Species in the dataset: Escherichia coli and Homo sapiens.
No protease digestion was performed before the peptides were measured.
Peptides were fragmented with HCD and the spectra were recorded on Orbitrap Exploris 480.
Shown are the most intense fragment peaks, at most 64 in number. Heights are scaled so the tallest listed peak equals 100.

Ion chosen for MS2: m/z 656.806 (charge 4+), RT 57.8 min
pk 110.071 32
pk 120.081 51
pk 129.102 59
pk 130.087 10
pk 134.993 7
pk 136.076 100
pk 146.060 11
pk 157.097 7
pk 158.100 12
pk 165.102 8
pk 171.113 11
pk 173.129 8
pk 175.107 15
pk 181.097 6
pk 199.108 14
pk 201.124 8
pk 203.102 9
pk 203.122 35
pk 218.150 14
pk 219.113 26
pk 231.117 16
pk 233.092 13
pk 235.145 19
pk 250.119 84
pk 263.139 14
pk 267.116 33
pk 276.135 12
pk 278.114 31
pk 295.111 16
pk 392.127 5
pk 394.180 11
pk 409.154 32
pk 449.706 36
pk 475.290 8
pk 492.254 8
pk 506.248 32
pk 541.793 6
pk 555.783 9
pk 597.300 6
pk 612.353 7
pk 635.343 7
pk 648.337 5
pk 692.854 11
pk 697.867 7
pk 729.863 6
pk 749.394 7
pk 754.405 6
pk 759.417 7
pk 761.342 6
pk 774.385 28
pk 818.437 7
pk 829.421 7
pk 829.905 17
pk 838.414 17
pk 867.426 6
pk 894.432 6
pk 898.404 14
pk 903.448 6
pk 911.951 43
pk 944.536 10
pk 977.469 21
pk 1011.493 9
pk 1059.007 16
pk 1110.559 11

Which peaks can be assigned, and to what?
110.071  imm(H)
120.081  imm(F)
136.076  imm(Y)
201.124  y2-17
203.122  internal-MV-28
218.150  y2
231.117  internal-MV
235.145  internal-VY-28
250.119  a2
263.139  internal-VY
267.116  internal-YM-28
276.135  internal-FQ
278.114  b2
295.111  internal-YM
392.127  b3-17
394.180  internal-YMV
409.154  b3
475.290  y5
612.353  y6
635.343  y12^2
692.854  y13^2
759.417  y7
774.385  y14^2
829.421  y15-18^2
829.905  y15-17^2
838.414  y15^2
903.448  y16-17^2
911.951  y16^2
944.536  y9
977.469  y17^2
1059.007  y18^2

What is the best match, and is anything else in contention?
NYMVYMFQYDSTHGKFHGTVKA (confident, 99%)

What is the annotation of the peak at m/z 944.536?
The peak at m/z 944.536 comes from y9, that is, the last 9 residues (GKFHGTVKA), charge 1+.

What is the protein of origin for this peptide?
Glyceraldehyde-3-phosphate dehydrogenase (GAPDH, P04406, Homo sapiens), residues 41 to 62.

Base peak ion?
The ion observed at m/z 136.076 is imm(Y). It represents the immonium ion of tyrosine.

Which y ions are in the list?
y2, y5, y6, y7, y9, y12, y13, y14, y15, y16, y17 and y18.